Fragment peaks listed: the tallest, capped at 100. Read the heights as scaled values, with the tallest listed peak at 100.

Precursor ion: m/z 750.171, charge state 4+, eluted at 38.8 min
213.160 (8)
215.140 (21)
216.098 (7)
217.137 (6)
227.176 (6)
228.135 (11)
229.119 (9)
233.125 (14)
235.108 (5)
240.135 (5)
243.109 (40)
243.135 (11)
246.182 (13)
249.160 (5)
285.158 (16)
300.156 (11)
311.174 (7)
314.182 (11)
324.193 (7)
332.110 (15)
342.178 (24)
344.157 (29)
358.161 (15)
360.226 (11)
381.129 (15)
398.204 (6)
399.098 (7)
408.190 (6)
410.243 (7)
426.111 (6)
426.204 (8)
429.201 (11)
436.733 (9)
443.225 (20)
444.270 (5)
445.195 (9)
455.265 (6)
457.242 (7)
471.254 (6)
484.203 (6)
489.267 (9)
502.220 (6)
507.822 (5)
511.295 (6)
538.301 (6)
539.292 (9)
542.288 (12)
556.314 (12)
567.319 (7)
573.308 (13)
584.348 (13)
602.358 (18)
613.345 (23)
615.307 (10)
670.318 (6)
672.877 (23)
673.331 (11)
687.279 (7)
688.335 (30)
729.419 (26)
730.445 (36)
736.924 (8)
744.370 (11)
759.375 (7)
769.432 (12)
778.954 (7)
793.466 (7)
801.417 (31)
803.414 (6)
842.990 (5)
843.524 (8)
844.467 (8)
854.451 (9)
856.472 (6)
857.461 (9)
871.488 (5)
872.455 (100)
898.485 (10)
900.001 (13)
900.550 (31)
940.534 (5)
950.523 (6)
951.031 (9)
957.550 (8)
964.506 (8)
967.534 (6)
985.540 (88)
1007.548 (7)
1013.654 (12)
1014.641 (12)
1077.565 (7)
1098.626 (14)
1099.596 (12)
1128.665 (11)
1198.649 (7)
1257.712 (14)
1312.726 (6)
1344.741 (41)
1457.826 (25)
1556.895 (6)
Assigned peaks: 246.182 -> y2 +VK, 360.226 -> y3 +N, 489.267 -> y4 +E, 602.358 -> y5 +L, 730.445 -> y6 +K, 843.524 -> y7 +I, 900.550 -> y8 +G, 1013.654 -> y9 +L, 1128.665 -> y10 +D, 1257.712 -> y11 +E, 1344.741 -> y12 +S, 672.877 -> y12++, 1457.826 -> y13 +I, 729.419 -> y13++, 1556.895 -> y14 +V, 778.954 -> y14++, 842.990 -> y15++ +Q, 871.488 -> y16++ +G, 900.001 -> y17++ +G, 950.523 -> y18++ +T, 444.270 -> b4, 573.308 -> b5 +E, 688.335 -> b6 +D, 801.417 -> b7 +I, 872.455 -> b8 +A, 436.733 -> b8++, 985.540 -> b9 +I, 1098.626 -> b10 +L, 1198.649 -> b23++, 471.254 -> y4-H2O, 584.348 -> y5-H2O, 556.314 -> y10-NH3++, 670.318 -> b6-H2O, 854.451 -> b8-H2O, 967.534 -> b9-H2O, 844.467 -> a8, 957.550 -> a9, 213.160 -> int VI, 215.140 -> int LT, 216.098 -> int TGG, 227.176 -> int IL, 228.135 -> int QV, 229.119 -> int DI, 243.109 -> int GGQ, 243.135 -> int LE, 285.158 -> int GQV, 300.156 -> int DIA, 332.110 -> int SED, 342.178 -> int GGQV, 344.157 -> int TGGQ, 358.161 -> int LED, 429.201 -> int EDIA, 445.195 -> int ISED, 951.031 -> y18++ isotope
Assignment: KAMLEDIAILTGGQVISEDLGIKLENVK [very high]
Formula: C132H229N33O43S
Calculated monoisotopic mass: 2996.6468 Da
Share of listed intensity explained: 71%
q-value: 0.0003
From protein: Chaperonin GroEL (groEL, A0A0K2G9S5)
Residues: 285-312
Protein's organism: Nitrospira moscoviensis

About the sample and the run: Sample: Nitrospira moscoviensis. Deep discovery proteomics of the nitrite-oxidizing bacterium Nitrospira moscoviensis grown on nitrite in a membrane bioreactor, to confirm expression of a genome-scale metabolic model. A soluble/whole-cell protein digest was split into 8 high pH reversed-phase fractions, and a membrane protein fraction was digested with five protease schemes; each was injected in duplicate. Sample details: strain: M-1; genome: NZ_CP011801.1; material: cells; medium: NOB mineral salts medium with nitrite; setting: membrane bioreactor, steady state; extract: membrane protein fraction (DDM solubilised). The proteins had been digested by trypsin. Acquisition instrument: Q Exactive.